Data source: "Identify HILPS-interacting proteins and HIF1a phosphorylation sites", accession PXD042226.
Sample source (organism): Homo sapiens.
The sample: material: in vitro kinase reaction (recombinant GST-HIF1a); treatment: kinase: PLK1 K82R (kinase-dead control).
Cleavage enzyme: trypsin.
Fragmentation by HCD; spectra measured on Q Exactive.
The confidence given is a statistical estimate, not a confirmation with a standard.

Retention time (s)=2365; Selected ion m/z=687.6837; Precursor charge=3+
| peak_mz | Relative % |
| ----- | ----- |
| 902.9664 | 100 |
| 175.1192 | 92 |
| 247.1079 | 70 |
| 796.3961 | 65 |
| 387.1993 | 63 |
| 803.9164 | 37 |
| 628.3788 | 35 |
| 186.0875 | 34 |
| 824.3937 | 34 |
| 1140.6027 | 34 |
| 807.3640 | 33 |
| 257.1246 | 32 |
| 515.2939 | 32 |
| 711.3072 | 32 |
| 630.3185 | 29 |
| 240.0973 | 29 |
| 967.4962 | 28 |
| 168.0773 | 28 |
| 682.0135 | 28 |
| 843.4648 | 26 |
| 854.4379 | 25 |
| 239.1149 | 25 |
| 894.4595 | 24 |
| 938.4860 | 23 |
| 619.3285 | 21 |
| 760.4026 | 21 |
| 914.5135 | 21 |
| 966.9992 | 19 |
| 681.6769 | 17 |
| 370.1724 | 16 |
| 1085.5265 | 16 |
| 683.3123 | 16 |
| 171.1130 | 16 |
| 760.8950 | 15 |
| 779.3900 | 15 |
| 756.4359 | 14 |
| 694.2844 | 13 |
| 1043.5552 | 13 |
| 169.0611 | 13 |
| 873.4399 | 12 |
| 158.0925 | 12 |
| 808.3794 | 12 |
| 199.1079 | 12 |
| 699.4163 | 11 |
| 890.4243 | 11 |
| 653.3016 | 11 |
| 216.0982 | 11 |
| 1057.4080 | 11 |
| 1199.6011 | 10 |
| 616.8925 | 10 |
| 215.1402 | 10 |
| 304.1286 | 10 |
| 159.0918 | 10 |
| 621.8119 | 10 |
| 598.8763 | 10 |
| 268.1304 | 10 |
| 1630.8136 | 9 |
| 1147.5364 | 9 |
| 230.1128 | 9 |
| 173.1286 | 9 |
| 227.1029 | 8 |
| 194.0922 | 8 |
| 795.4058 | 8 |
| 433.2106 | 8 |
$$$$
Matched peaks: -
Proposed peptide: not identified
Measured neutral mass: 2060.029 Da